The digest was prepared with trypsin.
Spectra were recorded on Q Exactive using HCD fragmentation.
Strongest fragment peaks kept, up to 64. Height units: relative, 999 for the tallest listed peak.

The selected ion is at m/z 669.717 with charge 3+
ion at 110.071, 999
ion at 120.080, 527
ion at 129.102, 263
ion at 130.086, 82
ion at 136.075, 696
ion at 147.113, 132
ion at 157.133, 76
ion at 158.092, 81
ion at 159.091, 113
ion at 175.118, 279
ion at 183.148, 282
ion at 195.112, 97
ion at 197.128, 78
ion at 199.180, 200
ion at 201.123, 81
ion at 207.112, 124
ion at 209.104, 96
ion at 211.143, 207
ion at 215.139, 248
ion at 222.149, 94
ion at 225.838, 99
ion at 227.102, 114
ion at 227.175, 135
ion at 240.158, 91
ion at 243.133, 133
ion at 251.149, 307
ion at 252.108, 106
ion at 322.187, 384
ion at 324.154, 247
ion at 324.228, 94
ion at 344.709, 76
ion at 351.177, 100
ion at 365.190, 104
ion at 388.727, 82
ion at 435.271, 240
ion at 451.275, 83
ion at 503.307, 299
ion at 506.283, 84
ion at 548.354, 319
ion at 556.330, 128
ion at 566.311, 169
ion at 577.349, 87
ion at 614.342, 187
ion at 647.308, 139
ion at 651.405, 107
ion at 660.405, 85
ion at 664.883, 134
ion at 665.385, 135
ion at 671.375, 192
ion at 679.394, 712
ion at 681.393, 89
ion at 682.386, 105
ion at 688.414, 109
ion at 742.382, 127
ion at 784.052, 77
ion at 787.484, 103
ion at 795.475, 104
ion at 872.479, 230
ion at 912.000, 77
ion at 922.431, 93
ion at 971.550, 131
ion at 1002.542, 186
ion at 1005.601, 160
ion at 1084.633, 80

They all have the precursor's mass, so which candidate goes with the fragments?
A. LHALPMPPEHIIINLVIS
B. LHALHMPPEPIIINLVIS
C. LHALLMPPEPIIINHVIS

C, that is, LHALLMPPEPIIINHVIS. Matched b and y ion counts: 3 for A, 3 for B and 12 for C.

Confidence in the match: confident
Ions assigned: 110.071 = imm. H | 201.123 = y(2)-H2O+ | 251.149 = b(2)+ | 322.187 = b(3)+ | 324.154 = int PPE | 324.228 = int PII | 351.177 = int NHV | 365.190 = int INH | 388.727 = b(7)++ | 435.271 = b(4)+ | 503.307 = y(9)++ | 548.354 = b(5)+ | 664.883 = y(12)++ | 665.385 = y(12)++ isotope | 679.394 = b(6)+ | 682.386 = y(6)+ | 688.414 = int PIIINH | 795.475 = y(7)+ | 1002.542 = b(9)+ | 1005.601 = y(9)+